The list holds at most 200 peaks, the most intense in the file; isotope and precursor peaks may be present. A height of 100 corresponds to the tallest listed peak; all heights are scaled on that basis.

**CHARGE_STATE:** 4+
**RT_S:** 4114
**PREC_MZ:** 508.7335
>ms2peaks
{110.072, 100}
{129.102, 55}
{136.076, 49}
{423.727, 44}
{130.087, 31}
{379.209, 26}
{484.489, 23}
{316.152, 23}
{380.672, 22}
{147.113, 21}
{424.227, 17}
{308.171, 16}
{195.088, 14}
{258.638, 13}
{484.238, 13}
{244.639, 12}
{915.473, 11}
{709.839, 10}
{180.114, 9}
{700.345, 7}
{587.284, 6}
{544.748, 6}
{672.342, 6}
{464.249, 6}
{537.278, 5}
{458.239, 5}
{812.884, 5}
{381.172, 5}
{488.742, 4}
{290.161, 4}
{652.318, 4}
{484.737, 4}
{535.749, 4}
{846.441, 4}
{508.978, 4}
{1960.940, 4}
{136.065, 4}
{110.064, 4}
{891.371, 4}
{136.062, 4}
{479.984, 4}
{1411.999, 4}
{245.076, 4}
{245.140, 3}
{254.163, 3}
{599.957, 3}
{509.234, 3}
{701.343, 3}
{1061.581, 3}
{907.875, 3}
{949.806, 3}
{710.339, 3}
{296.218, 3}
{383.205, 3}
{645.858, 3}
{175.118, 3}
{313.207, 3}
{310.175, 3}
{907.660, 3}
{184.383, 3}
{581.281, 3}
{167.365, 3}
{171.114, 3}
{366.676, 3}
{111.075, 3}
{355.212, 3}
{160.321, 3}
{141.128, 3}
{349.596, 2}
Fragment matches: y1 +K (147.113) | y2 +Y (310.175) | y4 +PG (464.249) | y7 +PRE (846.441) | y7(2+) (423.727) | b2 +HG (195.088) | b3 +L (308.171) | b4 +A (379.209) | b5(2+) +H (258.638) | b6(2+) +D (316.152) | b7(2+) +E (380.672) | b8 +M (891.371) | y1-18 (129.102) | y1-17 (130.087) | y8-98 (915.473) | y8-98(2+) (458.239) | y11-98(2+) (652.318) | y12-98(2+) (709.839) | b3-18 (290.161) | b10-98(2+) (544.748) | b15-98(2+) (812.884) | parent-98(4+) (484.238) | int GL (171.114) | int DE (245.076) | int PR (254.163) | int PRE (383.205) | int PREPG (537.278) | int PREPGY (700.345) | H immonium (110.072) | Y immonium (136.076) | H immonium iso1 (111.075) | b7(2+) iso1 (381.172) | y7(2+) iso1 (424.227) | parent-98(4+) iso1 (484.489) | parent-98(4+) iso2 (484.737) | int PREPGY iso1 (701.343) | y12-98(2+) iso1 (710.339)
Proposed peptide: HGLAHDEMKS[+79.9663]PREPGYK
Estimated probability: 99%
Modified residues: phosphorylation on S10
Molecular formula: C84H131N26O29PS
Calculated mass: 2030.9034 Da
Precursor mass error: +0.8 ppm
Backbone bonds with an ion: 11 of 16
Source protein: Thyroid hormone receptor-associated protein 3 (THRAP3, Q9Y2W1)
Location: 689-705
Protein's organism: Homo sapiens

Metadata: The sample material stems from Homo sapiens. The sample: health: multiple myeloma; strain: AMO-1; extract: phosphopeptide enrichment (Fe3+-IMAC). The protease used was trypsin. Tandem mass spectra were obtained on Q Exactive Plus by means of HCD fragmentation.